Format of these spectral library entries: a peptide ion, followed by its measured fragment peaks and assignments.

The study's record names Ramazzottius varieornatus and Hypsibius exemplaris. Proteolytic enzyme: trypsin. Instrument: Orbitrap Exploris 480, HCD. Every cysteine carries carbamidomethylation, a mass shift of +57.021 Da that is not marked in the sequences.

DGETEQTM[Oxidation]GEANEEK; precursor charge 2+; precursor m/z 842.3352
(160.337 | 9)  (164.675 | 10)  (173.057 | 18)(b2+)  (213.087 | 29)(int(ET-H2O))  (231.098 | 36)(int(ET))  (258.145 | 15)(y2-H2O+)
(276.156 | 24)(y2+)  (284.088 | 19)(b3-H2O+)  (302.099 | 57)(b3+)  (324.113 | 10)  (359.157 | 15)(int(TEQ))  (367.126 | 12)
(385.136 | 36)(b4-H2O+)  (387.186 | 14)(y3-H2O+)  (403.146 | 33)(b4+)  (496.168 | 19)  (514.179 | 21)(b5-H2O+)  (519.240 | 23)(y4+)
(532.190 | 14)(b5+)  (567.740 | 22)(y10-H2O++)  (590.278 | 54)(y5+)  (625.199 | 12)  (719.317 | 11)(y6+)  (725.273 | 11)
(743.291 | 13)(b7-H2O+)  (761.302 | 16)(b7+)  (776.345 | 100)(y7+)  (781.306 | 14)  (801.330 | 13)  (859.370 | 25)
(923.384 | 49)(y8+)  (960.429 | 35)(y9-CH4SO+)  (1024.427 | 92)(y9+)  (1071.467 | 21)  (1088.477 | 19)  (1135.470 | 46)(y10-NH3+)
(1152.478 | 60)(y10+)  (1153.496 | 18)  (1217.521 | 28)  (1281.529 | 39)(y11+)  (1282.508 | 12)  (1382.559 | 17)(y12+)
Estimated confidence: near certain, 99%

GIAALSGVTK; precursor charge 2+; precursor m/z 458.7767
(102.091 | 2)  (115.087 | 4)(int(AA-CO))  (116.070 | 2)  (120.081 | 4)  (123.118 | 2)  (124.039 | 3)
(129.102 | 7)(y1-H2O+)  (130.086 | 3)(y1-NH3+)  (131.889 | 2)  (136.076 | 6)  (141.066 | 2)  (143.081 | 7)(int(AA))
(143.106 | 2)  (143.118 | 100)(a2+)  (147.113 | 6)(y1+)  (171.113 | 36)(b2+)  (175.119 | 2)  (177.179 | 2)
(183.151 | 3)  (187.108 | 4)  (197.129 | 2)  (199.180 | 3)  (217.081 | 3)  (230.150 | 2)(y2-H2O+)
(242.149 | 17)(b3+)  (245.077 | 4)  (248.161 | 9)(y2+)  (254.343 | 2)  (256.165 | 3)(int(IAA))  (264.265 | 2)
(272.171 | 4)  (286.683 | 3)  (287.183 | 4)  (313.189 | 5)(b4+)  (322.187 | 2)  (347.227 | 4)(y3+)
(386.204 | 3)  (404.251 | 6)(y4+)  (406.207 | 4)  (471.293 | 3)  (491.283 | 20)(y5+)  (498.339 | 6)
(499.277 | 2)  (533.550 | 2)  (555.572 | 2)  (604.366 | 22)(y6+)  (643.566 | 2)  (675.403 | 24)(y7+)
(690.342 | 2)  (705.381 | 2)  (728.432 | 2)(y8-H2O+)  (746.440 | 63)(y8+)
Estimated confidence: near certain, 99%